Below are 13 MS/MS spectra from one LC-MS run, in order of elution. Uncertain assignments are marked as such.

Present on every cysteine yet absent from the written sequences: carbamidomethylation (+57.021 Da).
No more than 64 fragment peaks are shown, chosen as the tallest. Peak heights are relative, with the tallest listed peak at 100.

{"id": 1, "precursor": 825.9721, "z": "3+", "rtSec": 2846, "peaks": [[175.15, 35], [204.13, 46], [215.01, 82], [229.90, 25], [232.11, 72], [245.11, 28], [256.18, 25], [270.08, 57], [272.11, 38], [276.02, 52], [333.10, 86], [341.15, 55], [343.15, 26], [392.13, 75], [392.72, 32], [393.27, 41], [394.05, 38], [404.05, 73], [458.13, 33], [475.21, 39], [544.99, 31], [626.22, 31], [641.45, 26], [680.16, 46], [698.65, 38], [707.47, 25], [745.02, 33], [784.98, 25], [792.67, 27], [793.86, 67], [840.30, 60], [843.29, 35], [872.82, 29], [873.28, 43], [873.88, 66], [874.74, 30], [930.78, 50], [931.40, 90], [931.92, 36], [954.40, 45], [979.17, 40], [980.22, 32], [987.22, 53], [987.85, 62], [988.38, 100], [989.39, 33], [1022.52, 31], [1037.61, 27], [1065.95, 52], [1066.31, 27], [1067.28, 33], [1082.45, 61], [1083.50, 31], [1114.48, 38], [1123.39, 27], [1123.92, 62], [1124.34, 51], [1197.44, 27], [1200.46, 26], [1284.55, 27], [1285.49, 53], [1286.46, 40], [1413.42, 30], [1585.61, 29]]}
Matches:
#1 ACN[Deamidated]GVNDCGDQSDELCCKGCR: 0.45
#2 ACNGVNDCGDQ[Deamidated]SDELCCKGCR: 0.35
#3 ACNGVN[Deamidated]DCGDQSDELCCKGCR: 0.10
Interpreted peaks under the best match: y1 = 175.15 | a2 = 204.13 | b2 = 232.11 | y3 = 392.13 | b4 = 404.05 | y5 = 680.16 | y13++ = 792.67 | y6 = 840.30 | y14++ = 873.28 | y15++ = 930.78 | b17++ = 979.17 | y16++ = 987.85 | y8 = 1082.45 | y8 M+1 = 1083.50 | y19++ = 1123.39 | y9 = 1197.44 | y10 = 1284.55

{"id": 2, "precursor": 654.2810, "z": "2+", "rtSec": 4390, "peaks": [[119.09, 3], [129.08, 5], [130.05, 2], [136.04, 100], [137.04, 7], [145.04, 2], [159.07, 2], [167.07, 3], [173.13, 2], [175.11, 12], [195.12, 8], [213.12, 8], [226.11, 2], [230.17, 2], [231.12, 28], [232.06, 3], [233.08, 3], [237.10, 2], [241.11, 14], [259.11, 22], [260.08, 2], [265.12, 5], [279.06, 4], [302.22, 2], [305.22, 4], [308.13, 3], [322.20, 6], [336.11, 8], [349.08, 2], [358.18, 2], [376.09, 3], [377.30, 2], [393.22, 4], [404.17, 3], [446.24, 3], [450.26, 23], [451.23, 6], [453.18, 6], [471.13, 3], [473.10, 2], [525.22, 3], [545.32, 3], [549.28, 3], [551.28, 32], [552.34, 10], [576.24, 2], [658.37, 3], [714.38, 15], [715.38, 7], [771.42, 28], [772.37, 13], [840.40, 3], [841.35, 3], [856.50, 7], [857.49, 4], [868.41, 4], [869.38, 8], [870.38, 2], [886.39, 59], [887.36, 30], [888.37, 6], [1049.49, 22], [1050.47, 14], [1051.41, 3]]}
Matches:
#1 EEYN[Deamidated]GYTGAFR: 0.90
Modified residues: deamidation on N4; Matched intensity: 78%; Backbone bonds with an ion: 9 of 10
Interpreted peaks: Y immonium = 136.04 | y1 = 175.11 | a2 = 231.12 | b2-H2O = 241.11 | b2 = 259.11 | y2-NH3 = 305.22 | y2 = 322.20 | y3 = 393.22 | b3-H2O = 404.17 | y4 = 450.26 | y4 M+1 = 451.23 | y9++ = 525.22 | y5 = 551.28 | y5 M+1 = 552.34 | b5-H2O = 576.24 | y6 = 714.38 | y6 M+1 = 715.38 | y7 = 771.42 | y7 M+1 = 772.37 | b7-H2O = 840.40 | y8-H2O = 868.41 | y8-NH3 = 869.38 | y8-NH3 M+1 = 870.38 | y8 = 886.39 | y8 M+1 = 887.36 | y9 = 1049.49 | y9 M+1 = 1050.47

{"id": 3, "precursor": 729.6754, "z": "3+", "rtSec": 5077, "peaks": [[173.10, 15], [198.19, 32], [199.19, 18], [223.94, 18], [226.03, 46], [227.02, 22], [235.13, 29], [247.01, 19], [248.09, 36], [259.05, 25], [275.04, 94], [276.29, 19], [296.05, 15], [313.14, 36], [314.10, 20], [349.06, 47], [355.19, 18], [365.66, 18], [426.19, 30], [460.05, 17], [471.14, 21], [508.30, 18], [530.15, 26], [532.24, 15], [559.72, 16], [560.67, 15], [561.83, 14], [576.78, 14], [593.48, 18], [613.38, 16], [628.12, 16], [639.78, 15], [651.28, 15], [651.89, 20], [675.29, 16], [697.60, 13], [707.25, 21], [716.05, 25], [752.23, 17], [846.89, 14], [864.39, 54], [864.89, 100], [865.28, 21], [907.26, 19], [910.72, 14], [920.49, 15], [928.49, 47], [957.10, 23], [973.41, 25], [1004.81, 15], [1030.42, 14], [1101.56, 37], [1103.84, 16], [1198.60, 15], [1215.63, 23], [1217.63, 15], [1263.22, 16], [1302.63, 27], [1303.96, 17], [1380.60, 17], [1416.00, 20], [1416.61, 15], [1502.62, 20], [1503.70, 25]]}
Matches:
#1 NCGQPQSLSN[Deamidated]GDFRYITTK: 0.40
Interpreted peaks: a2 = 247.01 | y2 = 248.09 | b2 = 275.04 | y5++ = 313.14 | y3 = 349.06 | b4 = 460.05 | y15+++ = 576.78 | y11++ = 651.89 | y13++ = 752.23 | y15++ = 864.89 | y7 = 928.49 | y17++ = 957.10 | y10 = 1215.63 | y11 = 1302.63 | y13 = 1502.62

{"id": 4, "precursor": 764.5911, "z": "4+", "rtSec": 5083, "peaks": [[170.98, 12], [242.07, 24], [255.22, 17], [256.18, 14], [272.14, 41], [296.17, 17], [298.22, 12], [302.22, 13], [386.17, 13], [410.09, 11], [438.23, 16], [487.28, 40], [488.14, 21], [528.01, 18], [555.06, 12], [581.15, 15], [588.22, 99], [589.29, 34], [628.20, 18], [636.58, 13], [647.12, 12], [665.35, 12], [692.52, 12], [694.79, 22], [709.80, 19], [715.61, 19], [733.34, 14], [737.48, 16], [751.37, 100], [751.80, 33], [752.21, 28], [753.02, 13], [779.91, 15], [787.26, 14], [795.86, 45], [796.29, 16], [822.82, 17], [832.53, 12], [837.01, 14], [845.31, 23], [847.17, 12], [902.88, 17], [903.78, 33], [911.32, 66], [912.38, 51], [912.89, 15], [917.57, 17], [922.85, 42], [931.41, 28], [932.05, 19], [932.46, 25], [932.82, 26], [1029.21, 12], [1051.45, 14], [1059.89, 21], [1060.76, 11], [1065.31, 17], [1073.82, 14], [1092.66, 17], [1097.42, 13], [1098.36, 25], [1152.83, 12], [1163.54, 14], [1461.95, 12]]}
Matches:
#1 AGLEKNYCRNPDGDVN[Deamidated]GPWCYTTNPR: 0.95
Modified residues: deamidation on N16; Matched intensity: 40%; Backbone bonds with an ion: 13 of 25
Interpreted peaks: b3 = 242.07 | y2 = 272.14 | y3 = 386.17 | y4 = 487.28 | y5 = 588.22 | y5 M+1 = 589.29 | y6-H2O or y12++ = 733.34 | y6 = 751.37 | b14++ = 795.86 | b15++ = 845.31 | b16++ = 902.88 | y7 = 911.32 | b17++ = 931.41 | b9 = 1092.66 | y8 = 1097.42 | b20++ = 1152.83

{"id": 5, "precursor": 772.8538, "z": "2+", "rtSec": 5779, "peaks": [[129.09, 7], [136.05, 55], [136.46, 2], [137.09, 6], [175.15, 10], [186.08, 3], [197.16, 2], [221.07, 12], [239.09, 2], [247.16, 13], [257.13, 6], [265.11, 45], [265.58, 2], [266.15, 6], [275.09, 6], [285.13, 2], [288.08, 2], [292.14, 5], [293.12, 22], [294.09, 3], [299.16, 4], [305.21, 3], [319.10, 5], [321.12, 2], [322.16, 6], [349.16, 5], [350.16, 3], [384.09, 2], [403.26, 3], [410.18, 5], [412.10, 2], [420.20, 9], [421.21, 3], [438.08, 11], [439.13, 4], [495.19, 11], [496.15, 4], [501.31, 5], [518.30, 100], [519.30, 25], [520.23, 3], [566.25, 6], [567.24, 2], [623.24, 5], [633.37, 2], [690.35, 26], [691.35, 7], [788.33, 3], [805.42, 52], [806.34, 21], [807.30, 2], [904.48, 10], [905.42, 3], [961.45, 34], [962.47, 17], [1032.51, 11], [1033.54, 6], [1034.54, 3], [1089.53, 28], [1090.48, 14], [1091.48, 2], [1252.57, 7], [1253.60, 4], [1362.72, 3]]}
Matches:
#1 EYYGAGVN[Deamidated]GDPVFR: 0.98
Modified residues: deamidation on N8; Matched intensity: 80%; Backbone bonds with an ion: 12 of 13
Interpreted peaks: Y immonium = 136.05 | y1 = 175.15 | a2 = 265.11 | b2-H2O = 275.09 | b2 = 293.12 | y2-NH3 = 305.21 | y2 = 322.16 | y3 = 421.21 | b3-H2O = 438.08 | b4-H2O = 495.19 | y4-NH3 = 501.31 | y4 = 518.30 | y4 M+1 = 519.30 | b5-H2O = 566.25 | b6-H2O = 623.24 | y5 = 633.37 | y6 = 690.35 | y6 M+1 = 691.35 | y7-NH3 = 788.33 | y7 = 805.42 | y7 M+1 = 806.34 | y8 = 904.48 | y8 M+1 = 905.42 | y9 = 961.45 | y9 M+1 = 962.47 | y10 = 1032.51 | y10 M+1 = 1033.54 | y11 = 1089.53 | y11 M+1 = 1090.48 | y12 = 1252.57 | y12 M+1 = 1253.60

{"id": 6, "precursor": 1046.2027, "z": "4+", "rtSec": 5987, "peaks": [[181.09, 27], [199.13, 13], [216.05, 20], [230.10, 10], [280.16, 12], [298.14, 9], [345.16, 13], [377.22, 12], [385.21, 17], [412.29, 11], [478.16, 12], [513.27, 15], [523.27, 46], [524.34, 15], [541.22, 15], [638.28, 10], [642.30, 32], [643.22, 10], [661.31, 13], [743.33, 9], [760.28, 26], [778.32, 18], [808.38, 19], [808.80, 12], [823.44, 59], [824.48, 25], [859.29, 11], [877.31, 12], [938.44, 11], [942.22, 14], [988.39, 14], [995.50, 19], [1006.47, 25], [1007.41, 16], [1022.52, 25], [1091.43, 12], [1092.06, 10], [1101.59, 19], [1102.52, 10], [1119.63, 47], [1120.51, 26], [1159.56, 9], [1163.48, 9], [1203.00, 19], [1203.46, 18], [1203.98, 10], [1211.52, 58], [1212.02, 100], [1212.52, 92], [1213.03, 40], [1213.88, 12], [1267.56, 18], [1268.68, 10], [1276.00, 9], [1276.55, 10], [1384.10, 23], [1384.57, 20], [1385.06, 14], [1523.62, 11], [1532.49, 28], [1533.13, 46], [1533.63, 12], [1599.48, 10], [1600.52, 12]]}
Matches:
#1 CSETGGSVVELPTVSQEPSGPSDSETDCMYGN[Deamidated]GKDYRGK: 0.85
Modified residues: deamidation on N32; Matched intensity: 41%; Backbone bonds with an ion: 14 of 38
Interpreted peaks: b2-H2O = 230.10 | b3 = 377.22 | y7++ = 412.29 | b4 = 478.16 | y4 = 523.27 | y4 M+1 = 524.34 | y5 = 638.28 | b7-H2O = 661.31 | b8-H2O = 760.28 | b8 = 778.32 | y7 = 823.44 | y7 M+1 = 824.48 | b9-H2O = 859.29 | b9 = 877.31 | y8 = 938.44 | b10-H2O = 988.39 | y9 = 995.50 | b10 = 1006.47 | b10 M+1 = 1007.41 | y19++ or a11 = 1091.43 | b11-H2O = 1101.59 | b11-H2O M+1 = 1102.52 | y20++ = 1119.63 | y22++ = 1211.52 | y23++ = 1276.00 | y28++ = 1532.49

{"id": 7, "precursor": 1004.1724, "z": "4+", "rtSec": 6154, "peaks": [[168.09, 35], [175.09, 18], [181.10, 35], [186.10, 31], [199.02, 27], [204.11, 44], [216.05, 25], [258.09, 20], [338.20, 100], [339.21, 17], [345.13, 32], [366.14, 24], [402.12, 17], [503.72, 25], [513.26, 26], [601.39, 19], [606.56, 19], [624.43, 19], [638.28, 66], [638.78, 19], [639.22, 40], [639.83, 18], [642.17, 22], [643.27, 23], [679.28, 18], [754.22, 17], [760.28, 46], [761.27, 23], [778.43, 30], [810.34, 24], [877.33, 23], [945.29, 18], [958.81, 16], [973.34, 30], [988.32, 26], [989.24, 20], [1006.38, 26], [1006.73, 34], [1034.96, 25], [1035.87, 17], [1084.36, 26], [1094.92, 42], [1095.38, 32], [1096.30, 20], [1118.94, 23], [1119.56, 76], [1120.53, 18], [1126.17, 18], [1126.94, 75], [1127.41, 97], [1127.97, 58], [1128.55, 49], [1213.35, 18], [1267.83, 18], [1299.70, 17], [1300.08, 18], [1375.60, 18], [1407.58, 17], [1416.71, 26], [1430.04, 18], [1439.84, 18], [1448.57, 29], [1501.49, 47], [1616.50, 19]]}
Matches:
#1 CSETGGSVVELPTVSQEPSGPSDSETDCM[Oxidation]YGN[Deamidated]GKDYR as its M+1 isotope: 0.90
Modified residues: oxidation on M29 and deamidation on N32; Matched intensity: 35%; Backbone bonds with an ion: 12 of 36
Interpreted peaks: y1 = 175.09 | y2 = 338.20 | y5 = 638.28 | b7 = 679.28 | b8-H2O = 760.28 | b8-H2O M+1 = 761.27 | b8 = 778.43 | y7 = 810.34 | b9 = 877.33 | y8 or b19++ = 973.34 | b10-H2O = 988.32 | b10-H2O M+1 = 989.24 | b10 = 1006.38 | y18++ = 1034.96 | b11 = 1119.56 | y20++ = 1127.41 | b14 = 1416.71

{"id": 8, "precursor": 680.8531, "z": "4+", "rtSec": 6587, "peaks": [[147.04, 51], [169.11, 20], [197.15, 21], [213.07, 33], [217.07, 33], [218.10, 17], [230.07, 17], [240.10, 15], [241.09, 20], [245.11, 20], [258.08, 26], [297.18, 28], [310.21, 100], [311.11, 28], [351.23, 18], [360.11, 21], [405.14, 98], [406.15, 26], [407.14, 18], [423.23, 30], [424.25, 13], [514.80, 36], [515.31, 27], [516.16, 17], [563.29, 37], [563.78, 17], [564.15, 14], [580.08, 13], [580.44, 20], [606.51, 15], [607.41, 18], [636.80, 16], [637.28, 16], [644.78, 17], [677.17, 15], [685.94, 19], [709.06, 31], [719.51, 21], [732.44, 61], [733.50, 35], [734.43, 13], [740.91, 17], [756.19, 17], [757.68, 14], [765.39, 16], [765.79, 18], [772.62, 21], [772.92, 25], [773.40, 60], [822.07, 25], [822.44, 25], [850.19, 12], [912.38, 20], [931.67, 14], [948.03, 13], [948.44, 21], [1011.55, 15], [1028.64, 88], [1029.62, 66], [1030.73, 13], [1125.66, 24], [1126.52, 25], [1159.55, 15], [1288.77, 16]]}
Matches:
#1 CPFPPRPEN[Deamidated]GYVNYPAKPVLLYK: 0.75
#2 CPFPPR[Deamidated]PENGYVNYPAKPVLLYK: 0.10
#3 CPFPPRPENGYVN[Deamidated]YPAKPVLLYK: 0.05
Interpreted peaks under the best match: y1 = 147.04 | a2 = 230.07 | b2-H2O = 240.10 | b2 = 258.08 | y2 = 310.21 | b3 = 405.14 | b3 M+1 = 406.15 | y3 = 423.23 | y9++ = 514.80 | y6 = 732.44 | y6 M+1 = 733.50 | b13++ = 765.79 | y20+++ = 772.92 | y21+++ = 822.07 | y8 = 931.67 | y9 = 1028.64 | y9 M+1 = 1029.62 | y11-NH3 = 1288.77

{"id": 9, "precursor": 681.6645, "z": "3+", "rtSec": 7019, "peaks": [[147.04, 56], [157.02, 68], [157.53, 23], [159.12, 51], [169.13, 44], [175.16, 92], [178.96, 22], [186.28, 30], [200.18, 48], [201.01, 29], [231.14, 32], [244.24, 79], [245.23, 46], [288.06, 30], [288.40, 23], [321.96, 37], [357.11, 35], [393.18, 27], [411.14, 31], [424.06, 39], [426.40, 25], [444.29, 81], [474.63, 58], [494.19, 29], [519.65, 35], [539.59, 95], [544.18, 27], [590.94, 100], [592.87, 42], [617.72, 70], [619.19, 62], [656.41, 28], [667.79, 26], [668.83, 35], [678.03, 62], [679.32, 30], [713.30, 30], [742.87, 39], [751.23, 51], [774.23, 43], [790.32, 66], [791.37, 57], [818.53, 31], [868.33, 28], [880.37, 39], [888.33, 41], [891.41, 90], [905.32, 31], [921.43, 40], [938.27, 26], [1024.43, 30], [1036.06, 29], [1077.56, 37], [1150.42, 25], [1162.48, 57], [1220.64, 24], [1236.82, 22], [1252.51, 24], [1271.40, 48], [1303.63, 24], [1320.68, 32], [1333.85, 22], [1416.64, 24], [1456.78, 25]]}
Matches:
#1 DQ[Deamidated]SPASHEIATNLGDFALR: 0.45
#2 DQ[Deamidated]SPASHEIATNLGDFAIR: 0.45
#3 DQSPASHEIATN[Deamidated]LGDFALR: 0.05
Interpreted peaks under the best match: y1-H2O = 157.02 | y1 = 175.16 | y2 = 288.06 | b10++ = 519.65 | y10++ = 539.59 | y8 = 905.32 | y10 = 1077.56 | b12 = 1252.51 | y13 = 1456.78

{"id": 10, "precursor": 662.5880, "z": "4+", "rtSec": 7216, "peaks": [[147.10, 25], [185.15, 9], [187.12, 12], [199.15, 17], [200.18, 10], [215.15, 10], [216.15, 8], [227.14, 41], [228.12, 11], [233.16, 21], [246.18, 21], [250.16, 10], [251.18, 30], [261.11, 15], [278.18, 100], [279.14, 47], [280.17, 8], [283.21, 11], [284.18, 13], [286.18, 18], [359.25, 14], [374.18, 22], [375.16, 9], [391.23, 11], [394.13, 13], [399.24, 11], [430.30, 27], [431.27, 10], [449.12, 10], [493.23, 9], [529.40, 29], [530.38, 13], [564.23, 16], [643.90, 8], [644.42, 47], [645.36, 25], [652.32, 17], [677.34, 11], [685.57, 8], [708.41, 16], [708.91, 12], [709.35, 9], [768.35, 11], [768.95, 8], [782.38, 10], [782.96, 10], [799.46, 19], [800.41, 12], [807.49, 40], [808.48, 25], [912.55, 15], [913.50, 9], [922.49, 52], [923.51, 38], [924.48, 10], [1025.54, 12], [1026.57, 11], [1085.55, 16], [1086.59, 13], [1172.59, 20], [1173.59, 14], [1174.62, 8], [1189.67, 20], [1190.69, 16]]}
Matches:
#1 YNIN[Deamidated]GKKAEGIPEFYDYDVALVK: 0.80
Interpreted peaks: y1 = 147.10 | y2 = 246.18 | a2 = 250.16 | b2-NH3 = 261.11 | b2 = 278.18 | y3 = 359.25 | b3-NH3 = 374.18 | b3 = 391.23 | y4 = 430.30 | y4 M+1 = 431.27 | y5 = 529.40 | y5 M+1 = 530.38 | b12++ = 643.90 | y6 = 644.42 | y6 M+1 = 645.36 | b13++ = 708.41 | b14++ = 782.38 | y7 = 807.49 | y7 M+1 = 808.48 | y8 = 922.49 | y8 M+1 = 923.51 | y9 = 1085.55 | y9 M+1 = 1086.59 | b11 = 1189.67 | b11 M+1 = 1190.69

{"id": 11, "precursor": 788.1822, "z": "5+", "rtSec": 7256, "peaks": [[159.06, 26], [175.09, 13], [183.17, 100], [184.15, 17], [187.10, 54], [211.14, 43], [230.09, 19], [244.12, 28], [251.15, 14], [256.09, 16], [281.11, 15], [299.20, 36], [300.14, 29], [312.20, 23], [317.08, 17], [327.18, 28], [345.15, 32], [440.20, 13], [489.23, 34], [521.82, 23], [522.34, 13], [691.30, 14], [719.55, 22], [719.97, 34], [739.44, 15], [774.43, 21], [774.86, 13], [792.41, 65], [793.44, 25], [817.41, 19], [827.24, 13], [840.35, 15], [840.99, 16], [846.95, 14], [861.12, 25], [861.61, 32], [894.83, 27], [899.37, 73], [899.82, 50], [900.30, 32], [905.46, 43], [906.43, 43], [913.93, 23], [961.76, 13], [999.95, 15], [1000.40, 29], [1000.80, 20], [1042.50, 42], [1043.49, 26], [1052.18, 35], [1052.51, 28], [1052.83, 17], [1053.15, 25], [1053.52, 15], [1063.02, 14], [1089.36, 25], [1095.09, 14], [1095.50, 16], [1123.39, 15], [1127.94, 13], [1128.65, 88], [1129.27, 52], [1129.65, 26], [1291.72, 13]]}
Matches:
#1 AN[Deamidated]GTPITQGVDTSNPTKEGNKFMASSFLHLTSDQWR: 0.95
Modified residues: deamidation on N2; Matched intensity: 38%; Backbone bonds with an ion: 14 of 35
Interpreted peaks: W immonium = 159.06 | y1 = 175.09 | b2 = 187.10 | b3 = 244.12 | b4-H2O = 327.18 | b4 = 345.15 | y3 = 489.23 | y8++ = 521.82 | y5 = 691.30 | y13++ or y6-H2O = 774.43 | y6 = 792.41 | y6 M+1 = 793.44 | y22+++ = 861.12 | y7 = 905.46 | y25+++ = 961.76 | y26+++ = 999.95 | y8 = 1042.50 | y8 M+1 = 1043.49 | y28+++ = 1052.18 | y18++ = 1063.02 | y30+++ or a12 = 1128.65

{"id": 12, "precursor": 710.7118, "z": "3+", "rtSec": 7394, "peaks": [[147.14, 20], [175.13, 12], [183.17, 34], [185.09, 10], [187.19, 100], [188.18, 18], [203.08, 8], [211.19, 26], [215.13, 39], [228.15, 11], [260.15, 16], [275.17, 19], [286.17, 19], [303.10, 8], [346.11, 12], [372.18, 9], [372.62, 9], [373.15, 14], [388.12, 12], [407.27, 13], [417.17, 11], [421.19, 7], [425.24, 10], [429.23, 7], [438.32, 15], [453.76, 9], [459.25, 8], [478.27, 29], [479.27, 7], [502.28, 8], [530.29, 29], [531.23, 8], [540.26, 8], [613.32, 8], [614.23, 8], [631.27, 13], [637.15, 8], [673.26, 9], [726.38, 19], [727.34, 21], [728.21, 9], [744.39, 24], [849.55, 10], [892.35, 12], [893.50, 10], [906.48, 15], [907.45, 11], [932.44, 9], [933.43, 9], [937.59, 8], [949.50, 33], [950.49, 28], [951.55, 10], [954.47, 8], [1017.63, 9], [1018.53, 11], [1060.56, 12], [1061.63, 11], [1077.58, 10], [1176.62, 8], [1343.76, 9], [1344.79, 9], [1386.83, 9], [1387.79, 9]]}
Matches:
#1 TIAACNLPIVQGPCR[Deamidated]AFIK: 0.90
Modified residues: citrullination on R15; Matched intensity: 48%; Backbone bonds with an ion: 13 of 18
Interpreted peaks: y1 = 147.14 | a2 = 187.19 | b2 = 215.13 | y2 = 260.15 | b3 = 286.17 | y3 = 407.27 | b8++ = 421.19 | y4 = 478.27 | y4 M+1 = 479.27 | b6-H2O = 613.32 | b6 = 631.27 | b7-H2O = 726.38 | b7-NH3 = 727.34 | b7-NH3 M+1 = 728.21 | b7 = 744.39 | y7 = 892.35 | y8-NH3 = 932.44 | y8 = 949.50 | b9 = 954.47 | y9-NH3 = 1060.56 | y9 = 1077.58 | y10 = 1176.62 | y12 = 1386.83 | y12 M+1 = 1387.79

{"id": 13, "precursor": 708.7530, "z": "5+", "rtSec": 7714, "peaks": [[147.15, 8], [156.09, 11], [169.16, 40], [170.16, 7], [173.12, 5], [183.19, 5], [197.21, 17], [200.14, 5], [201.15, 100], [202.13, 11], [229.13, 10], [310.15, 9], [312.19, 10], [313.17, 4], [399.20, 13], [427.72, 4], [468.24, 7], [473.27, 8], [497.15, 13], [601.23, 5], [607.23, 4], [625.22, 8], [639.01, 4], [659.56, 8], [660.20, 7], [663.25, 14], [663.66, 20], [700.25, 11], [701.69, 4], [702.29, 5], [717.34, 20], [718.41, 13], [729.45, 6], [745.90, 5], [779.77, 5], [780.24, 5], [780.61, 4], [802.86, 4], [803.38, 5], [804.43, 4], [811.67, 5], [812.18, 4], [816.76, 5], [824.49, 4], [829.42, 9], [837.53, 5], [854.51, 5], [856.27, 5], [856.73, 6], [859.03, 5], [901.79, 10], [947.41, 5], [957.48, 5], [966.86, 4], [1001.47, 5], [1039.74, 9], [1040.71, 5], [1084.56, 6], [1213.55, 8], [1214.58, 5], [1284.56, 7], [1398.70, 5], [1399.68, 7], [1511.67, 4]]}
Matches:
#1 DIPVDSPELKEVLGHSIAQLNAEN[Deamidated]DHPFYYK: 0.95
Modified residues: deamidation on N24; Matched intensity: 36%; Backbone bonds with an ion: 11 of 30
Interpreted peaks: y1 = 147.15 | a2 = 201.15 | b2 = 229.13 | y2 = 310.15 | y3 = 473.27 | y9++ = 607.23 | y5-NH3 or y11++ = 700.25 | y5 = 717.34 | y6 = 854.51 | y8 = 1084.56 | y9 = 1213.55 | y10 = 1284.56 | y11 = 1398.70 | y24-H2O++ = 1399.68 | y12 = 1511.67

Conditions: Sampled organism(s): Mus musculus. Enzyme used for proteolysis: trypsin. Fragment tolerance: 0.5 m/z.